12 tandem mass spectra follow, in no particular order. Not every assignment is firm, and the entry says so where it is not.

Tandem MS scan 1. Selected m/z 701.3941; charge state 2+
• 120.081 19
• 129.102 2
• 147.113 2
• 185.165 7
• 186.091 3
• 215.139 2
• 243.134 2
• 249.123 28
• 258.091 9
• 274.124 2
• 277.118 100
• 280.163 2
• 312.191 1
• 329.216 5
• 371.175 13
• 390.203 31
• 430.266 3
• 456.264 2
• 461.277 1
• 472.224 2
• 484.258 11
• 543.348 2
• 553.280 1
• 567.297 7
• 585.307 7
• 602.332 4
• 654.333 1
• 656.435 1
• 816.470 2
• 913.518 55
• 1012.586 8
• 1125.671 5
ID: none found

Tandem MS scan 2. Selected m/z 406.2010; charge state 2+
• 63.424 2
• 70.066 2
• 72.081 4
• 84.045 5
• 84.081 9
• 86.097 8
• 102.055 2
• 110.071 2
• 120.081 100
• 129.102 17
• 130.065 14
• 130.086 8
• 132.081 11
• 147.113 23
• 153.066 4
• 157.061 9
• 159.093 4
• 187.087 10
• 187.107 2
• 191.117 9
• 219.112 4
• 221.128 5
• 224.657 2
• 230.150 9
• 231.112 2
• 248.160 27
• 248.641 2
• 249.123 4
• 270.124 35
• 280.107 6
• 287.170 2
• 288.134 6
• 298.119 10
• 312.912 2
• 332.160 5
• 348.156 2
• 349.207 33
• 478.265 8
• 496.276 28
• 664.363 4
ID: no reliable match

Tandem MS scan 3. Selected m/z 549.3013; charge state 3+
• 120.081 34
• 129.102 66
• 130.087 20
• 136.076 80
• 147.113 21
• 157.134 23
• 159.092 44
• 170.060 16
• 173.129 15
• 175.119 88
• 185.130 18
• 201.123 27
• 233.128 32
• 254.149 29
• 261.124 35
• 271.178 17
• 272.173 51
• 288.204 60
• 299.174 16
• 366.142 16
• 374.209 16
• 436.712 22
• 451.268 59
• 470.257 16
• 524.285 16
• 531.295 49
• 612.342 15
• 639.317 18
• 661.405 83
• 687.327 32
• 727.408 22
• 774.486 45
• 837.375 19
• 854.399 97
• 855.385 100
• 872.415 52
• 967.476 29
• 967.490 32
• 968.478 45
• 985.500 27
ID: no peptide assigned

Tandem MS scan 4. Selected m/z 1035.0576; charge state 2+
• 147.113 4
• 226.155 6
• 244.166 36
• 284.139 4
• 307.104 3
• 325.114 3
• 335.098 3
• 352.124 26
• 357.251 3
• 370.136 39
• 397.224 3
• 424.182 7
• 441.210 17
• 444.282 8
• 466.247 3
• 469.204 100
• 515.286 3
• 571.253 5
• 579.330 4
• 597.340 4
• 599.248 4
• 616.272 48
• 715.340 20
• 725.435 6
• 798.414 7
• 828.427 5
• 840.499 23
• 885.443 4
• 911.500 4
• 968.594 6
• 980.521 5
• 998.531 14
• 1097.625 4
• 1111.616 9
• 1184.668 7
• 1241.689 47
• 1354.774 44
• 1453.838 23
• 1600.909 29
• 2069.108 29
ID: no confident match

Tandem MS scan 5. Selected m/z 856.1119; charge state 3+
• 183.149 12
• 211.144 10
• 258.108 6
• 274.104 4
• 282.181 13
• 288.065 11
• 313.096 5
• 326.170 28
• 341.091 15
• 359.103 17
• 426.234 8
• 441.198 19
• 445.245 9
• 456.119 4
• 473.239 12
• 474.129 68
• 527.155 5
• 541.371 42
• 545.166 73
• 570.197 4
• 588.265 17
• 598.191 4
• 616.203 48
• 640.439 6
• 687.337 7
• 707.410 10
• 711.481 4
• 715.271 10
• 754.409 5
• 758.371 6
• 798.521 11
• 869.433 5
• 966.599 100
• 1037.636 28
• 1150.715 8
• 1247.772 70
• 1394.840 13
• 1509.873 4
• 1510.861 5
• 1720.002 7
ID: unknown

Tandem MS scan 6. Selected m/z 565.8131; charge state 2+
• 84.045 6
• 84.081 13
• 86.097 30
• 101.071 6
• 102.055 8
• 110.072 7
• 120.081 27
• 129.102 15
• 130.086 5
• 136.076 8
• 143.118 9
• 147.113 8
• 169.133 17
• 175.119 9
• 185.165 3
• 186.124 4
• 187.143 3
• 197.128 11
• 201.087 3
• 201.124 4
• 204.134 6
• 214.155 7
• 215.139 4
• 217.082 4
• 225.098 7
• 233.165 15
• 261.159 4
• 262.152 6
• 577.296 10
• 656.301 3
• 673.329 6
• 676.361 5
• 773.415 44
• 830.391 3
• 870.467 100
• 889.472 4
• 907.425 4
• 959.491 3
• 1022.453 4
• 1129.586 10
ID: FLPPVGSSAAGK
Certainty: probable
PTMs: none
Backbone bonds with an ion: 6 of 11
What each peak is:
84.081,immonium K-NH3
86.097,immonium L/I
120.081,immonium F
129.102,y1-H2O
130.086,y1-NH3
147.113,y1
169.133,PV-CO internal
186.124,y2-H2O
197.128,PV internal
204.134,y2
233.165,a2
261.159,b2
577.296,y7
676.361,y8
773.415,y9
870.467,y10

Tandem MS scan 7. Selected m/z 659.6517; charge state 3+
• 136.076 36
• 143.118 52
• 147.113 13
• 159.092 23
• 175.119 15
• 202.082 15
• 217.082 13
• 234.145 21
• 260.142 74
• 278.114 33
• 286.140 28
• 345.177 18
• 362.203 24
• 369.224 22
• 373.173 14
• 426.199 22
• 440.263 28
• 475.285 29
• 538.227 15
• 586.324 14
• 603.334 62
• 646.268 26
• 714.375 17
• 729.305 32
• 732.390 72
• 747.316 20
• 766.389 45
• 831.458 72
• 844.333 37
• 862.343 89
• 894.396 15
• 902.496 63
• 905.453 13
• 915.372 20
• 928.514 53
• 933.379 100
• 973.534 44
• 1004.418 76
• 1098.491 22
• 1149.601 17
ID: AESEHGTSIWIYYAPPR
Certainty: probable
PTMs: none
Backbone bonds with an ion: 5 of 16
What each peak is:
136.076,immonium Y
159.092,immonium W
175.119,y1
369.224,y3
440.263,y4
766.389,y6
894.396,b9-H2O
1098.491,b10

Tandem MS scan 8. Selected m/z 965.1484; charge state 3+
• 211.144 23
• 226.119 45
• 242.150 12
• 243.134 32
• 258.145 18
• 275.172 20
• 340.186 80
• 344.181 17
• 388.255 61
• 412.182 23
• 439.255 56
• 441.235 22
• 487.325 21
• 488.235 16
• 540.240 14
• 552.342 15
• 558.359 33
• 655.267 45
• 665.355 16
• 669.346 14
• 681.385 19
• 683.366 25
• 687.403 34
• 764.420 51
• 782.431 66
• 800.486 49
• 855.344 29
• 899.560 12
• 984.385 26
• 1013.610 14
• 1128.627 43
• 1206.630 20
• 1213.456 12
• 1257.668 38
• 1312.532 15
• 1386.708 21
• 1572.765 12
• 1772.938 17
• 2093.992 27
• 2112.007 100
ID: not identified

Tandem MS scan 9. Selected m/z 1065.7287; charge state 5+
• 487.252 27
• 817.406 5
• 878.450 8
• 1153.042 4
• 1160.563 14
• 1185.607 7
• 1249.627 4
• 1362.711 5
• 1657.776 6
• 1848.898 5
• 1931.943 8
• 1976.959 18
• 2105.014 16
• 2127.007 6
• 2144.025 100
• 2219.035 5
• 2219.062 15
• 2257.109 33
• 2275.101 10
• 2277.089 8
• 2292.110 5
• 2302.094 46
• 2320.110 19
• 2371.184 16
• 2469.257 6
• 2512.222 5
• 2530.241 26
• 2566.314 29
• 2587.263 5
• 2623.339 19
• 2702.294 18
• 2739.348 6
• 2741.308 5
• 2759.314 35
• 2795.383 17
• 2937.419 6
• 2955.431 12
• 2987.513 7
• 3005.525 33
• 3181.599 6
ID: no peptide assigned

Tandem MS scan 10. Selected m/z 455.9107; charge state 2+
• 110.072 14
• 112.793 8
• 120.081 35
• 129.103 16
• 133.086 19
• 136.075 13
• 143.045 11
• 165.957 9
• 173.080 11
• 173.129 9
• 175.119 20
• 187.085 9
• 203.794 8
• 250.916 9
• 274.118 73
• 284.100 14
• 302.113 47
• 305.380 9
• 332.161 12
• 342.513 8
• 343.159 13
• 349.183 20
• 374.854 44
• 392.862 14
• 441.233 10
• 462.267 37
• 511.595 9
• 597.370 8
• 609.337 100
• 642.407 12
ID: unknown

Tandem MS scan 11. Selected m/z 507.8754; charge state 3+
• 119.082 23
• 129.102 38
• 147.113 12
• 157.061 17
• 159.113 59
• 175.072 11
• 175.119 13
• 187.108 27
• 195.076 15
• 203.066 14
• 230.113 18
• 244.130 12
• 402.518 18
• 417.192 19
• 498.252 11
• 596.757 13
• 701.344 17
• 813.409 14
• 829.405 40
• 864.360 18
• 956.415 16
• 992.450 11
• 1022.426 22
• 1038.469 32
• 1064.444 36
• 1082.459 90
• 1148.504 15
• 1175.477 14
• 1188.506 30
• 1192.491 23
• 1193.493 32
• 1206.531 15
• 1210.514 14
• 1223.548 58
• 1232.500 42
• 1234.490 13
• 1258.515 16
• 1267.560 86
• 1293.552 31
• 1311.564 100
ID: no peptide assigned

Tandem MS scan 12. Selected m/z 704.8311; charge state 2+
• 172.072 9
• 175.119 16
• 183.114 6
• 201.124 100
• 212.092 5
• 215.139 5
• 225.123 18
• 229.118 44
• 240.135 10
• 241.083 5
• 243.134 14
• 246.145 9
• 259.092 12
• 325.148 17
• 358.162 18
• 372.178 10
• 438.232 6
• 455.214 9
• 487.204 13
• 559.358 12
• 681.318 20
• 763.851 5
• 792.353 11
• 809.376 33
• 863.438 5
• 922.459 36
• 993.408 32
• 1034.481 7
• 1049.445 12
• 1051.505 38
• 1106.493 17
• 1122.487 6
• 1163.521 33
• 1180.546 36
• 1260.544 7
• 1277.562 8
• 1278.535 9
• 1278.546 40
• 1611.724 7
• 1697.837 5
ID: unknown

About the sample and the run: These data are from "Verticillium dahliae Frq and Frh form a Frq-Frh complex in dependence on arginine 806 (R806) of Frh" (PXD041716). The sample under study is from Verticillium dahliae JR2. The study tests whether the clock proteins Frq and Frh of the plant pathogenic fungus Verticillium dahliae form a complex, and whether this depends on arginine 806 of Frh. GFP pull-downs from strains expressing Frh-GFP or Frh(R806H)-GFP were compared with a wild-type control carrying free GFP, in three biological replicates. The enzyme used for digestion was trypsin. Mass spectrometer used: Q Exactive HF. These are deconvoluted peaks, so an ion of higher charge, the precursor included, can appear at its 1+ m/z.